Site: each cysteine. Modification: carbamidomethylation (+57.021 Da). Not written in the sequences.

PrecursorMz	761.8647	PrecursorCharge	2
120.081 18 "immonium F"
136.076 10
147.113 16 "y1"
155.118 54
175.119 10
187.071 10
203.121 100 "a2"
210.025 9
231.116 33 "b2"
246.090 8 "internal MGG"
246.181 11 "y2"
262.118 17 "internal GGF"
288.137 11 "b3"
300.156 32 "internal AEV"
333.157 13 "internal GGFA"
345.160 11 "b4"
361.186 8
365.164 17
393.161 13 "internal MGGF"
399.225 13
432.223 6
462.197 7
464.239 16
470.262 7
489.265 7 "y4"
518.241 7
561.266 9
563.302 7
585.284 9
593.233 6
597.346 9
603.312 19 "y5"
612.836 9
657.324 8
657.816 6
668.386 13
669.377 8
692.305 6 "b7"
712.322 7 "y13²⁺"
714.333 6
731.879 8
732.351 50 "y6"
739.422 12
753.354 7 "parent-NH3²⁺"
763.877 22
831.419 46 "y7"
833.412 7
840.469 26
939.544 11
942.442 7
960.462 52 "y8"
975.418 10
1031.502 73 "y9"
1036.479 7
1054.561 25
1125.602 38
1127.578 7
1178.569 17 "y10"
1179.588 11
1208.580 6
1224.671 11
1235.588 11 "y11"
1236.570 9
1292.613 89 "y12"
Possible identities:
1. VMGGFAEVENNEVK (99%)
Elemental formula: C65H103N17O23S
Theoretical neutral mass: 1521.7133 Da
Bonds covered: 12 of 13
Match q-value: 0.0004
Source protein: ATP synthase epsilon chain (atpC, P26533)
Taxon: Synechocystis sp.

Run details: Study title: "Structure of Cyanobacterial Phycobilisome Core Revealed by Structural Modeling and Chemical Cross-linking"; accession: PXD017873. The biological source of the sample is Synechocystis sp. PCC 6803 substr. GT-S. Experimental condition: treatment: BS3 chemical cross-linking. Enzyme used for proteolysis: trypsin. Instrument of acquisition: Q Exactive HF.